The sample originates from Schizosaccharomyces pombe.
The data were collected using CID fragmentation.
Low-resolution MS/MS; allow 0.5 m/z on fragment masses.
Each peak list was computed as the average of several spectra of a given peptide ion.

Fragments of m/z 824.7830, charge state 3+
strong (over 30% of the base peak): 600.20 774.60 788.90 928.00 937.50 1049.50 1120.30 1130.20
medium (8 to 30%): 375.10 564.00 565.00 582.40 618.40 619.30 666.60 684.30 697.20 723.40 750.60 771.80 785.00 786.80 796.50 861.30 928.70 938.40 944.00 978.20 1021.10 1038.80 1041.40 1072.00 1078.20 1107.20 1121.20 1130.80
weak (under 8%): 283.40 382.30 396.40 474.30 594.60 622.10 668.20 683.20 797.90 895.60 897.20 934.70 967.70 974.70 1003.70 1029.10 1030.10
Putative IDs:
- NVSISVPTVLQDVFSDSPLVLSR	99%
Modifications: none
Formula: C110H182N28O36
Intensity explained: 57%
Bond coverage: 10 of 22
Source protein: Ubp5-interacting protein ftp105 (ftp105, O13776)
Protein's organism: Schizosaccharomyces pombe
Residues the ladder does not order: N1-V2, S3-I4, S5-V6, T8-V9, L10-V13, S15-S17, P18-L19, L21-R23
Fragment matches:
y3 375.10
y4 474.30
b6 600.20
b12-H2O²⁺ 618.40
y6 684.30
b7 697.20
b14²⁺ 750.60
b15-H2O²⁺ 785.00
y14²⁺ 788.90
b9 897.20
y17-H2O²⁺ 928.00
y17²⁺ 937.50
y19-H2O²⁺ 1021.10
y19²⁺ 1030.10
b20²⁺ 1049.50
y10 1120.30
y10 iso1 1121.20
y21²⁺ 1130.20